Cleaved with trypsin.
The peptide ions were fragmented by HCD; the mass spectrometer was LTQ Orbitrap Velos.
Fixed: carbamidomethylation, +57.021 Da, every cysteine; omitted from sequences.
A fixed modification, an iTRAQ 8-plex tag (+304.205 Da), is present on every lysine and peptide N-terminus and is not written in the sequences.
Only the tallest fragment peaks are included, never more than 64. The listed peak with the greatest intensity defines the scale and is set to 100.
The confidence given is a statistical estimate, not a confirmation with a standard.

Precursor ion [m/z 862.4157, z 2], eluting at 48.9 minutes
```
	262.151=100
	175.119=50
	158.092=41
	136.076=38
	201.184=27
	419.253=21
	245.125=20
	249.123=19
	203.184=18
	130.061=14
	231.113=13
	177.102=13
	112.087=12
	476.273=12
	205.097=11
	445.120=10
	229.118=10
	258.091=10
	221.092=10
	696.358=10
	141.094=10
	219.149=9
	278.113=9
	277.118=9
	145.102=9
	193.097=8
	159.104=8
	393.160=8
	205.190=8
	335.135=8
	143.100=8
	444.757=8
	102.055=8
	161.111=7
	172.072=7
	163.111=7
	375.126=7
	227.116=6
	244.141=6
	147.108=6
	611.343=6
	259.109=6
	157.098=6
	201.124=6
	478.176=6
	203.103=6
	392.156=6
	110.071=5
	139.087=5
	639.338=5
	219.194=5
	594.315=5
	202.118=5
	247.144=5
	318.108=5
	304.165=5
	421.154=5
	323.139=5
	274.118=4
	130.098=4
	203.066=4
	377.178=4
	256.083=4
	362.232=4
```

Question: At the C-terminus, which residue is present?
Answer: Arginine (R)

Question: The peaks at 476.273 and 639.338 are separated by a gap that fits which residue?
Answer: The residue matching the gap of 163.065 is tyrosine (Y), residue mass 163.063.

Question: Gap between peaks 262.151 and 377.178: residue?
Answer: Observed 115.027, residue mass 115.027, matched to aspartate (D).

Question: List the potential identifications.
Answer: NGYGFVEFEDSR
Chance of being right: 0.99
Runners-up: none

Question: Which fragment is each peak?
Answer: immonium E 102.06; immonium R-NH3 112.09; immonium Y 136.08; y1-NH3 158.09; y1 175.12; internal GF-CO 177.10; internal GY-CO 193.10; internal VE-CO 201.12; internal DS 203.07; internal GF 205.10; internal FV-CO 219.15; internal GY 221.09; internal VE 229.12; y2-H2O 244.14; y2-NH3 245.13; internal FV 247.14; internal EF-CO 249.12; internal EF-H2O 259.11; y2 262.15; internal EF 277.12; internal GYG 278.11; internal GFV 304.17; y3 377.18; b1 419.25; b2 476.27; a3 611.34; b3 639.34; b4 696.36

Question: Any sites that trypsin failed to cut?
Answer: No.

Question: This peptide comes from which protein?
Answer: Serine/arginine-rich splicing factor 6 (Srsf6, G3V6S8, Rattus norvegicus), residues 35 to 46.

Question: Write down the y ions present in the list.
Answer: y1, y2 and y3.